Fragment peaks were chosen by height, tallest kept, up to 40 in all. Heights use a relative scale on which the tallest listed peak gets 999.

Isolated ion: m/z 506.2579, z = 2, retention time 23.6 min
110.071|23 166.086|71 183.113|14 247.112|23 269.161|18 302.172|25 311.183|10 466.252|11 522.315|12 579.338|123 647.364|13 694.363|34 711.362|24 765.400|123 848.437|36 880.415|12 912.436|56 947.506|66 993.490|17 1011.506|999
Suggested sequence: VM[Oxidation]ADGPRHL
Probability correct: 99%
Modified residues: oxidation on M2
Formula: C42H70N14O13S
Error: +4.4 ppm
Matched intensity: 87%
Bond coverage: 7 of 8
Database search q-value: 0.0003
Protein: Serine/threonine-protein kinase SIK2 (SIK2, Q9H0K1)
Species: Homo sapiens
Measured neutral mass: 1010.501 Da
Order not fixed by the main ion series: P6-R7
Identified fragments:
110.071|23 [imm. H] 166.086|71 [?] 183.113|14 [b(2)-CH4SO] 247.112|23 [b(2)] 269.161|18 [y(2)] 302.172|25 [?] 311.183|10 [internal-GPR] 466.252|11 [?] 522.315|12 [y(4)] 579.338|123 [y(5)] 647.364|13 [?] 694.363|34 [y(6)] 711.362|24 [?] 765.400|123 [y(7)] 848.437|36 [y(8)-CH4SO] 880.415|12 [b(8)] 912.436|56 [y(8)] 947.506|66 [?] 993.490|17 [?] 1011.506|999 [prec]

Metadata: The material is from Homo sapiens. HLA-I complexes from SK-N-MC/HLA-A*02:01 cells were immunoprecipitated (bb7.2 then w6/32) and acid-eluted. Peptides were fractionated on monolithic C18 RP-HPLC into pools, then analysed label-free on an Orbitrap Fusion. Experimental condition: run type: fraction series; strain: SK-N-MC expressing HLA-A*02:01; material: cells; health: Ewing sarcoma; treatment: untreated; extract: HLA class I peptides (bb7.2 immunoprecipitation); fraction: 3. Keep in mind that nobody digested this sample with a protease before measuring it. These spectra were measured on Orbitrap Fusion.